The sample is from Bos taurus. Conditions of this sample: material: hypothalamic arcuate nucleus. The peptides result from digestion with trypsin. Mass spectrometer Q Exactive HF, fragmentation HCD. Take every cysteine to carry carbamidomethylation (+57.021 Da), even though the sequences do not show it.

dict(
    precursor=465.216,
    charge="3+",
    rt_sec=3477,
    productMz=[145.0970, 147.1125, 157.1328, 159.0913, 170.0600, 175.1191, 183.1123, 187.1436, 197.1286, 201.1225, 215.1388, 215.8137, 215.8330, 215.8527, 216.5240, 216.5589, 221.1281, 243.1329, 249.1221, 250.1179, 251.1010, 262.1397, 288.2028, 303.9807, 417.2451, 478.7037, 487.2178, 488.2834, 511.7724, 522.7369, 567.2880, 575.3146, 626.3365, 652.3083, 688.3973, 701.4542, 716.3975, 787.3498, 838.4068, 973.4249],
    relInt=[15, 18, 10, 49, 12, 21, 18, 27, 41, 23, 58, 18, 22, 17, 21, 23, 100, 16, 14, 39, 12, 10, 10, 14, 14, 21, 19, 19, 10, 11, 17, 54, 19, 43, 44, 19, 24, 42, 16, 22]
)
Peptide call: TFTAWCN[+0.9840]SHLR (95%)
Chemical formula: C61H88N18O18S | Intensity explained: 31% | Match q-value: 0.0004 | Neutral mass: 1392.626 Da | Order taken from the database: T1-F2, C6-H9
Fragment matches: a2 at 221.1281 | imm W at 159.0913 | y6 at 787.3498 | y7 at 973.4249 | y7-17(2+) at 478.7037 | y1 at 175.1191 | y7(2+) at 487.2178 | b2 at 249.1221 | y8(2+) at 522.7369 | y2 at 288.2028